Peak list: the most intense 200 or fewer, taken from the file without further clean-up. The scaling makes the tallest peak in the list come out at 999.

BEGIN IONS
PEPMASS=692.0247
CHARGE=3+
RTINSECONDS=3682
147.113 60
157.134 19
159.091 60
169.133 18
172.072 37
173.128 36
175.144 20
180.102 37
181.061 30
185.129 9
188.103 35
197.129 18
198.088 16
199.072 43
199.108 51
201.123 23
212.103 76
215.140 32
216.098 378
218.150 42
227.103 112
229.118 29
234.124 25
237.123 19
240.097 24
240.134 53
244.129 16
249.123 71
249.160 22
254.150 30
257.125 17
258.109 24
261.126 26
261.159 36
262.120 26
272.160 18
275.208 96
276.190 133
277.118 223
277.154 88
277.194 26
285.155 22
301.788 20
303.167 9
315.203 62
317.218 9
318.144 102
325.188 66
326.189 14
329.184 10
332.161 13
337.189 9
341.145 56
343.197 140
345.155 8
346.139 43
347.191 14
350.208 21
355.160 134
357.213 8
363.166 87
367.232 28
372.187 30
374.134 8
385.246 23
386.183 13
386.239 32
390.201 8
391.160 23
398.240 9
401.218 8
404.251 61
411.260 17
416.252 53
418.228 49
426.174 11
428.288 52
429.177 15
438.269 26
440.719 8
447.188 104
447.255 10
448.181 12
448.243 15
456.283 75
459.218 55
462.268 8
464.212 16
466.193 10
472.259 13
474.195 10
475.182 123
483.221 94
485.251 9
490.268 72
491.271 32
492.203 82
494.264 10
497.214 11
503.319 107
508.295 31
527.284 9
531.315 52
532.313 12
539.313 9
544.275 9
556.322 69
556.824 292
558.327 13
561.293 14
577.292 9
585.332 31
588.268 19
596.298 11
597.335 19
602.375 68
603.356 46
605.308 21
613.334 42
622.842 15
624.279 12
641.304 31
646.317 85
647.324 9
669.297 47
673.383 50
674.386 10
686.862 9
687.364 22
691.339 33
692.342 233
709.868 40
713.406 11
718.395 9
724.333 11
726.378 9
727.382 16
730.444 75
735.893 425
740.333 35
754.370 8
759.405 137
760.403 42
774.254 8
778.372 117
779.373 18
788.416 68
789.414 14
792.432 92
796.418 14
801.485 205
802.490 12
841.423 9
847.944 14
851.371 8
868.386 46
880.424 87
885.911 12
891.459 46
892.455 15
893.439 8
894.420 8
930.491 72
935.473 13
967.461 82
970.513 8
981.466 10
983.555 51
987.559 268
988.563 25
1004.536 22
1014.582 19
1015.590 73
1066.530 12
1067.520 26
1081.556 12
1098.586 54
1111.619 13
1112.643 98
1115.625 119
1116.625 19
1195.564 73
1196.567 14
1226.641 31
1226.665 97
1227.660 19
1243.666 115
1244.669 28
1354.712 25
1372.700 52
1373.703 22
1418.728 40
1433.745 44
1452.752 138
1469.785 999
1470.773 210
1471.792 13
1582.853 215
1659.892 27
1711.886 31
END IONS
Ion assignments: 147.113 is y1 | 159.091 is imm. W | 188.103 is a2 | 198.088 is b2-H2O | 199.072 is b2-NH3 | 199.108 is internal-PE-CO | 201.123 is internal-VE-CO | 216.098 is b2 | 227.103 is internal-PE | 229.118 is internal-VE | 234.124 is internal-NF-CO | 240.097 is internal-EQ-H2O | 249.123 is internal-FE-CO | 257.125 is internal-QQ | 258.109 is internal-EQ | 262.120 is internal-NF | 275.208 is y2 | 277.118 is internal-FE | 345.155 is b3-H2O | 346.139 is b3-NH3 | 355.160 is internal-PEQ | 357.213 is y6-NH3++ | 363.166 is b3 | 386.183 is internal-QWA | 386.239 is y3-H2O | 390.201 is internal-FEI | 391.160 is internal-NFE | 398.240 is internal-AQVV | 404.251 is y3 | 456.283 is internal-VVEK | 464.212 is a4 | 474.195 is b4-H2O | 475.182 is b4-NH3 | 483.221 is internal-PEQQ | 485.251 is internal-WAQV | 492.203 is b4 | 503.319 is y4 | 588.268 is b5-NH3 | 602.375 is y5 | 613.334 is y10-H2O++ | 669.297 is internal-PEQQW | 686.862 is y11++ | 713.406 is y6-NH3 | 726.378 is y12-H2O++ | 730.444 is y6 | 740.333 is internal-PEQQWA | 801.485 is y7 | 802.490 is y7 iso1 | 847.944 is y14-NH3++ | 987.559 is y8 | 988.563 is y8 iso1 | 1098.586 is y9-NH3 | 1115.625 is y9 | 1116.625 is y9 iso1 | 1226.665 is y10-NH3 | 1227.660 is y10-NH3 iso1 | 1243.666 is y10 | 1244.669 is y10 iso1 | 1354.712 is y11-H2O | 1372.700 is y11 | 1373.703 is y11 iso1 | 1452.752 is y12-NH3 | 1469.785 is y12 | 1582.853 is y13 | 1711.886 is y14
Best candidate: TNFEIPEQQWAQVVEKK (prob. 99%)
Modifications: none
Chemical formula: C94H144N24O29
Calculated mass: 2073.0531 Da
Bonds covered: 15 of 16
Protein match: alcohol dehydrogenase (SMACR_02442, A0A8S8ZTK0)
Precursor neutral mass: 2073.052 Da
Residues the ladder does not order: T1-N2

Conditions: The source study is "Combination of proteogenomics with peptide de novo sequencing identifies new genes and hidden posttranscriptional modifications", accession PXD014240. This one is from Sordaria macrospora. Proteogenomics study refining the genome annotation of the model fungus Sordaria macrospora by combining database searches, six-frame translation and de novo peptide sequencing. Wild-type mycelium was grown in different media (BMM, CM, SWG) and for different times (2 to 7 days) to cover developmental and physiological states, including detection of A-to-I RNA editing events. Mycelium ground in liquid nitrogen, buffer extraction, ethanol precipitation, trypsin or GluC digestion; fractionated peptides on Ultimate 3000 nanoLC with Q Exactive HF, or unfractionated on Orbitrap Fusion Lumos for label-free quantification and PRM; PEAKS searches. Recorded for this sample: strain: R19027 (wild type); genotype: wild type; genome: PRJNA391581; material: mycelium; time: 7 days; medium: BMM liquid medium; method: trypsin digestion, pH 8. The sample was digested using trypsin.